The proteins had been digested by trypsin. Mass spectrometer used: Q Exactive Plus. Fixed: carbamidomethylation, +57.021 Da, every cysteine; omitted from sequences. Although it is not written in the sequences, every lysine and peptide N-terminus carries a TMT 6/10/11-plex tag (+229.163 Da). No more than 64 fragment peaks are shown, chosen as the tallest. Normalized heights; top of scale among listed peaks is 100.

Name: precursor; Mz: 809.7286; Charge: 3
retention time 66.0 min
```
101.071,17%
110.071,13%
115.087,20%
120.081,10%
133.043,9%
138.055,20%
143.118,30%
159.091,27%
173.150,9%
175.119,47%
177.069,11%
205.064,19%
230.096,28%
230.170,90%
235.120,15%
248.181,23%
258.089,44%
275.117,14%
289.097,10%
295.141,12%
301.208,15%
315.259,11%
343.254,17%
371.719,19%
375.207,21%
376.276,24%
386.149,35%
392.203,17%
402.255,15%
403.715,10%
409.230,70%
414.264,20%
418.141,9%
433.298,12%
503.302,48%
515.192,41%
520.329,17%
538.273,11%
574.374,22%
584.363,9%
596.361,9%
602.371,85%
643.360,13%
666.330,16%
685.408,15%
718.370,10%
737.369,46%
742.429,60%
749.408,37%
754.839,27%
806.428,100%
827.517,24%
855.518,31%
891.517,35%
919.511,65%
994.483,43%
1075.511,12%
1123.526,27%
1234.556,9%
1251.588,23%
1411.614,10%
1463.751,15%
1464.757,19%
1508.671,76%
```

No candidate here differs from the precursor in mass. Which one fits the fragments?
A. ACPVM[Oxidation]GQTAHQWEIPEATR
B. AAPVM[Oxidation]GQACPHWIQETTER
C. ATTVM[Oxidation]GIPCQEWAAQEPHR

C
How many b and y ions does each candidate match? 2 for A, 2 for B and 18 for C.

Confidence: very strong
Peak identities: 175.119 is y(1) | 409.230 is y(3) | 538.273 is y(4) | 666.330 is y(5) | 737.369 is y(6) | 994.483 is y(8) | 1123.526 is y(9) | 1251.588 is y(10) | 1411.614 is y(11) | 1508.671 is y(12) | 754.839 is y(12)^2 | 301.208 is b(1) | 402.255 is b(2) | 503.302 is b(3) | 602.371 is b(4) | 749.408 is b(5) | 806.428 is b(6) | 919.511 is b(7) | 392.203 is y(3)-NH3 | 1234.556 is y(10)-NH3 | 584.363 is b(4)-H2O | 685.408 is b(5)-CH4SO | 742.429 is b(6)-CH4SO | 855.518 is b(7)-CH4SO | 574.374 is a(4) | 891.517 is a(7) | 177.069 is internal M[Oxidation]G-CO | 205.064 is internal M[Oxidation]G | 230.096 is internal PC-CO | 235.120 is internal PH | 258.089 is internal PC | 289.097 is internal CQ | 386.149 is internal PCQ | 418.141 is internal CQE | 515.192 is internal PCQE | 101.071 is imm Q | 110.071 is imm H | 133.043 is imm C(cam) | 159.091 is imm W | 230.170 is intact tag